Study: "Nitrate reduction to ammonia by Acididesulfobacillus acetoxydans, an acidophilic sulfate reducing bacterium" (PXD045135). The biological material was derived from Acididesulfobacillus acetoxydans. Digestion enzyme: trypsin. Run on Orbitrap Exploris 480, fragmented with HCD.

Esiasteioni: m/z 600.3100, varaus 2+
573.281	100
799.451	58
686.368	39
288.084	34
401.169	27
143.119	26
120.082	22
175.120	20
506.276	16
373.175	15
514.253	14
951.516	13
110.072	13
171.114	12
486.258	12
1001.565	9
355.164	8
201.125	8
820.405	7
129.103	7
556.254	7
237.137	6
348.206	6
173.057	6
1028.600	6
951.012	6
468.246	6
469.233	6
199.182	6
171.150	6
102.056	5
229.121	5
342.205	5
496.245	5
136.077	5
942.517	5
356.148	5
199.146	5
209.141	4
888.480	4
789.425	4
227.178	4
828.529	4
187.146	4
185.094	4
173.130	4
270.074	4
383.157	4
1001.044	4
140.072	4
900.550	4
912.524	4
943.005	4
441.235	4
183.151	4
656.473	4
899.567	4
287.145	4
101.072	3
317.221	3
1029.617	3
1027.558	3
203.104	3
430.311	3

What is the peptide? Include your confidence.
GDDILIPWDR (prob. 99%)

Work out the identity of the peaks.
173.057 b2, 175.120 y1, 199.182 internal-IL-CO, 201.125 internal-DI-CO, 227.178 internal-IL, 229.121 internal-DI, 270.074 b3-H2O, 288.084 b3, 342.205 internal-DIL, 373.175 a4, 383.157 b4-H2O, 401.169 b4, 486.258 a5, 496.245 b5-H2O, 514.253 b5, 556.254 y4-NH3, 573.281 y4, 686.368 y5, 799.451 y6, 1027.558 y8

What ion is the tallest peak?
For m/z 573.281, the assignment is y4: the last 4 residues (PWDR), charge 1+.

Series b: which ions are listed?
b2, b3, b4 and b5.

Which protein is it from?
Sporulation protein, YlmC/YmxH (DEACI_0179, A0A8S0W563), residues 55 to 64.